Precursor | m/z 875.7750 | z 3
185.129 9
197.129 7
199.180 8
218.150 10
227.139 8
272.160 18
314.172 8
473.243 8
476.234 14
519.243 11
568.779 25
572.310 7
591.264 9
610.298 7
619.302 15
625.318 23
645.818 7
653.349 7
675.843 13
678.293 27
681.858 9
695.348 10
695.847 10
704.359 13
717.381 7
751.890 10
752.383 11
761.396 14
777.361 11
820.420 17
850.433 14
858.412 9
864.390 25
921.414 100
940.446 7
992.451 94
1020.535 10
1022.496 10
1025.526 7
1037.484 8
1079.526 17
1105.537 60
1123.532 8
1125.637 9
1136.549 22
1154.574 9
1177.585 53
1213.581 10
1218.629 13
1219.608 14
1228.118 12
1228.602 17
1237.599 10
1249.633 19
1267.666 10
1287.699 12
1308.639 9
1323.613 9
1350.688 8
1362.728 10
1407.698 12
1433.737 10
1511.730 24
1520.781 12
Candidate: VATPVNWRPGDDVIIAGSVSDEEAK
Match confidence: 99%
Next best: n/a
Modifications: none | Mass error: -1.9 ppm | Neutral mass: 2624.303 Da
Peak assignments: {"y9": 921.414, "y10": 992.451, "y11": 1105.537, "y22²⁺": 1177.585, "y6": 678.293, "y8": 864.390, "b3": 272.160, "y20²⁺": 1079.526, "y4": 476.234, "b13²⁺": 704.359, "y12": 1218.629, "b14": 1520.781, "b13": 1407.698, "b14-NH3²⁺": 752.383, "y7": 777.361, "b14-H2O²⁺": 751.890, "y2": 218.150, "b13-NH3²⁺": 695.847, "y19²⁺": 1022.496, "b13-H2O²⁺": 695.348, "b12": 1308.639, "internal IA": 185.129, "y5": 591.264, "internal PVNWR": 653.349, "b12-H2O²⁺": 645.818, "internal PV": 197.129}

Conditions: Sample source (organism): Methylocystis hydrogenophila. Sample conditions: strain: SC2; material: cells. Digestion was done with trypsin. Acquisition was done on Q Exactive.